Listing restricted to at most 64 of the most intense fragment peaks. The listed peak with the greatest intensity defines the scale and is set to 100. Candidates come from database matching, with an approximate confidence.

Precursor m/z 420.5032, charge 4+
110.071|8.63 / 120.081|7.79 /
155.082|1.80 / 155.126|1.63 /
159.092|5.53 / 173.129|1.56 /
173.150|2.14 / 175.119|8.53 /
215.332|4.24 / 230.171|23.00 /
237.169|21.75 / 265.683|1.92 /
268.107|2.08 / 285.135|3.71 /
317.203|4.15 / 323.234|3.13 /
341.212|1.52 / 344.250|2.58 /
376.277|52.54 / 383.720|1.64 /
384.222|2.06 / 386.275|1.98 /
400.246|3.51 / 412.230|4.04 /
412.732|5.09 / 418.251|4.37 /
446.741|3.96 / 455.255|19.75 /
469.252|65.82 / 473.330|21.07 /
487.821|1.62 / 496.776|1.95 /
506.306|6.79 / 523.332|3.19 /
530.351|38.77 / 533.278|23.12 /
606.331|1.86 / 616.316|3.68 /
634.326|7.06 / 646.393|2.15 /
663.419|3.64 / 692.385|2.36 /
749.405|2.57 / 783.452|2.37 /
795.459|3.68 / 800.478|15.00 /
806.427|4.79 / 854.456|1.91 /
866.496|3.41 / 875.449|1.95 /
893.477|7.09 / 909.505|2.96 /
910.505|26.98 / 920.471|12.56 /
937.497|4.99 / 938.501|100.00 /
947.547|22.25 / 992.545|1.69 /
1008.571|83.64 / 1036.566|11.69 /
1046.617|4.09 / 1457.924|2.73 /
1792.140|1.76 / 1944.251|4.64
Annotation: 376.277 -> y1, 473.330 -> y2, 237.169 -> y2++, 530.351 -> y3, 386.275 -> b1, 523.332 -> b2, 383.720 -> b4++, 412.230 -> b5++, 937.497 -> b6, 469.252 -> b6++, 1036.566 -> b7, 506.306 -> b2-NH3, 692.385 -> b3-NH3, 749.405 -> b4-NH3, 806.427 -> b5-NH3, 920.471 -> b6-NH3, 909.505 -> a6, 1008.571 -> a7, 110.071 -> imm(H), 159.092 -> imm(W), 230.171 -> tag ion
Proposed peptides:
- [+229.1629]-RHWGGNVLGPK[+229.1629]	99%
Mods: a TMT 6/10/11-plex tag on the N-terminus and a TMT 6/10/11-plex tag on K11
Formula: C71[13C]8H125N21[15N]2O17
Precursor error: +0.2 ppm
Matched intensity: 54%
Cleavages seen: 9 of 10
Protein: Large ribosomal subunit protein eL8 (RPL7A, P62424)
Protein's organism: Homo sapiens
Order not fixed by the main ion series: W3-G4

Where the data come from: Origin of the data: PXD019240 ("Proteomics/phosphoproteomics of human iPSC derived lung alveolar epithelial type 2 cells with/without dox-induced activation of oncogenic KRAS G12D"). Origin (species): Homo sapiens. Experimental condition: strain: iPSC line with NKX2-1 GFP and SFTPC tdTomato reporters; material: iPSC-derived alveolar epithelial type 2 cells; genotype: doxycycline-inducible KRAS G12D in AAVS1; extract: whole proteome; tmt mix: doxycycline vs vehicle. Digest: trypsin. Measurements were performed with Q Exactive HF-X as the instrument. The software merged each recognised isotope cluster into one peak at charge 1.